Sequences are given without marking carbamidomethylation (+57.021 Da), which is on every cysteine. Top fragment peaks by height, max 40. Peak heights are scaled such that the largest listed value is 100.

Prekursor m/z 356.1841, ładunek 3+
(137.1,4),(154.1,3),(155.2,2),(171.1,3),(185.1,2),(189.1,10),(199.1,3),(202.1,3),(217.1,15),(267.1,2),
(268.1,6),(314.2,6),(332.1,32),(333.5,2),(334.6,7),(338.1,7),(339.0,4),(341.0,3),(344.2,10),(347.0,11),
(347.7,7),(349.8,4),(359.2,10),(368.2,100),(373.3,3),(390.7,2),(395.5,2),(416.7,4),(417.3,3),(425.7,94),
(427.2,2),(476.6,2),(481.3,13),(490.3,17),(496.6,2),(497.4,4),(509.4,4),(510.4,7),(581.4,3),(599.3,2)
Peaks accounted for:
368.2 → y6++
425.7 → y7++
332.1 → b3
490.3 → y8++
217.1 → b2
481.3 → y8-H2O++
189.1 → a2
359.2 → y6-H2O++
314.2 → b3-H2O
509.4 → y4
199.1 → b2-H2O
373.3 → y3
Best candidate: SEDPEK[Label:13C(6)15N(2)]FAK[Label:13C(6)15N(2)] (99%)
Modifications: a heavy SILAC label on K6 and a heavy SILAC label on K9; Chemical formula: C34[13C]12H71N7[15N]4O17; Theoretical neutral mass: 1065.5313 Da; Matched intensity: 74%; Taxon: Staphylococcus aureus; Order not fixed by the main ion series: P4-E5, F7-K9

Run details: Sample organism: Staphylococcus aureus subsp. aureus str. Newman. Cleaved with trypsin. The data were collected using CID fragmentation. The fragment scans are low resolution (about ±0.5 m/z).